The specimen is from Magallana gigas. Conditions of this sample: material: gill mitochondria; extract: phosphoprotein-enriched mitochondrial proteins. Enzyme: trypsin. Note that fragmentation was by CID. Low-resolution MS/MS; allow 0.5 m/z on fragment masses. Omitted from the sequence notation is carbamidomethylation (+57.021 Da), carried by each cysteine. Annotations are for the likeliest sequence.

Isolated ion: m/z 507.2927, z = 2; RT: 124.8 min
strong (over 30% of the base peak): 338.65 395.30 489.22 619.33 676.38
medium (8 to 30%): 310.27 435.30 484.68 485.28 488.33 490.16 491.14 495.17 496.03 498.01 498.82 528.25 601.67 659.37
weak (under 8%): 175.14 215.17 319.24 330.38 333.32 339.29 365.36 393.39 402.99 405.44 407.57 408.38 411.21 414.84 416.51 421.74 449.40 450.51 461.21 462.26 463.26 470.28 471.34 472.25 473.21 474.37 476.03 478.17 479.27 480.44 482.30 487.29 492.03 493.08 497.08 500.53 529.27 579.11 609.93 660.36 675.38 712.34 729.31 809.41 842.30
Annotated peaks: 175.14 = y(1) | 395.30 = y(3) | 676.38 = y(6) | 338.65 = y(6) 2+ | 435.30 = b(4) | 619.33 = b(6) | 488.33 = b(5)-H2O | 489.22 = b(5)-NH3 | 310.27 = a(3) | 659.37 = b(7)-NH3 or y(6)-NH3
Match: [-17.0265]-QLIPALGYR
Match probability: 85%
Modified residues: cyclisation to pyroglutamate on the N-terminus
Mass error: +0.3 ppm
Matched intensity: 49%
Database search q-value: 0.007
Neutral mass: 1012.571 Da
Residues whose order the peaks leave open: Q1-I3, A5-L6, G7-Y8